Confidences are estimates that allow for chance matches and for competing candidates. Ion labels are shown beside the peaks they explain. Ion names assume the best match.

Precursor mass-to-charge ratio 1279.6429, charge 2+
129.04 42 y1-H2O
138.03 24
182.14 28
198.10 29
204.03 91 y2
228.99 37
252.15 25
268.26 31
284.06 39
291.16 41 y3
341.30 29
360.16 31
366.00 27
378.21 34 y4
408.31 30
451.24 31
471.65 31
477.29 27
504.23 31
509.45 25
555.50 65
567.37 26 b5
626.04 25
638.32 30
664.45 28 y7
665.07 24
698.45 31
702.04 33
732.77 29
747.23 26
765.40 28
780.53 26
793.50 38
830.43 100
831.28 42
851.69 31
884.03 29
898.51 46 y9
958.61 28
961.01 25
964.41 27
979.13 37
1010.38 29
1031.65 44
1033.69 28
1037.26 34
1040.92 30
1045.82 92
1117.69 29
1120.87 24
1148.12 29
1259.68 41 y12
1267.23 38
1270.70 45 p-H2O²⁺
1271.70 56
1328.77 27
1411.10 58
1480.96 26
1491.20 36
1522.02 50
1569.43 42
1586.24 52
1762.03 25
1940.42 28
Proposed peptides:
#1 (pyro)-QIVKDVLEGYNGTIFAYGQTSSGK (90%)
Molecular formula: C115H176N28O38
Calculated mass: 2557.2700 Da
Mass error: +0.5 ppm
Matched intensity: 17%
Bonds covered: 7 of 23
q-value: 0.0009
Precursor neutral mass: 2557.271 Da

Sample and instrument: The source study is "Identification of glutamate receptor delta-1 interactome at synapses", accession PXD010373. The sample was prepared from Mus musculus. Experimental condition: strain: Swiss; material: brain synaptic membrane fraction; time: postnatal day 15; extract: immunoprecipitation, on-bead tryptic digest. Protein cleavage by trypsin. For these measurements the instrument was Orbitrap Fusion Lumos and fragmentation was done by HCD. Expect fragment mass errors of up to 0.5 m/z.